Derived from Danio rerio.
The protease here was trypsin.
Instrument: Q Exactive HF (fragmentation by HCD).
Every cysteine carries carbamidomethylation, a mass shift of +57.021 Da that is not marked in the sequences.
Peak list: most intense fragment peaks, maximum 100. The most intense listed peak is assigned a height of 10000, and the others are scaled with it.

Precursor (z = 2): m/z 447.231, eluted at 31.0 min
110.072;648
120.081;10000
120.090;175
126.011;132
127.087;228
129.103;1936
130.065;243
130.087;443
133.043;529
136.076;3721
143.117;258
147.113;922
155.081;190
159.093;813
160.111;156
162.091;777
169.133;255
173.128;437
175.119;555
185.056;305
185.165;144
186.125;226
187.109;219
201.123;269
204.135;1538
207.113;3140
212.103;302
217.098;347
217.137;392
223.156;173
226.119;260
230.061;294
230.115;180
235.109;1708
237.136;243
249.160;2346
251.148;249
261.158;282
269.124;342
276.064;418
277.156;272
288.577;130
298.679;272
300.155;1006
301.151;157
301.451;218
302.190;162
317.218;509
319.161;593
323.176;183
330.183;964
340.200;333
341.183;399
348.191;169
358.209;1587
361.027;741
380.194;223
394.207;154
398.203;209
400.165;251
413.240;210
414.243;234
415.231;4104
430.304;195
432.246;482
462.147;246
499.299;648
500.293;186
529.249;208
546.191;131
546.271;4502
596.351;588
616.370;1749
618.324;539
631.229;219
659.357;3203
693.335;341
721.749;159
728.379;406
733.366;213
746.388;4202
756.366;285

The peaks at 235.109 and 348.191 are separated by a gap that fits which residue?
Spacing 113.082 -> leucine or isoleucine (L/I), residue mass 113.084.

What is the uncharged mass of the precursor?
A neutral mass of 892.447 Da follows from (m/z − 1.00728) × 2.

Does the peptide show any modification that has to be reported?
The answer is no.

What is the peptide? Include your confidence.
FSIMGPNK 99%

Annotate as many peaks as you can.
147.113 → y1
261.158 → y2
358.209 → y3
415.231 → y4
546.271 → y5
659.357 → y6
330.183 → y6^2+
746.388 → y7
235.109 → b2
348.191 → b3
129.103 → y1-18
130.087 → y1-17
340.200 → y3-18
341.183 → y3-17
398.203 → y4-17
529.249 → y5-17
728.379 → y7-18
217.098 → b2-18
207.113 → a2
127.087 → int(GP-28)
155.081 → int(GP)
173.128 → int(SI-28)
201.123 → int(SI)
212.103 → int(PN)
269.124 → int(GPN)
400.165 → int(MGPN)
120.081 → imm(F)
Likely co-fragmented peptide: CDWLDGK/2 at m/z 447.19, with y2 204.135, b2 276.064, y3 319.161, y4 432.246, b3 462.147, y5 618.324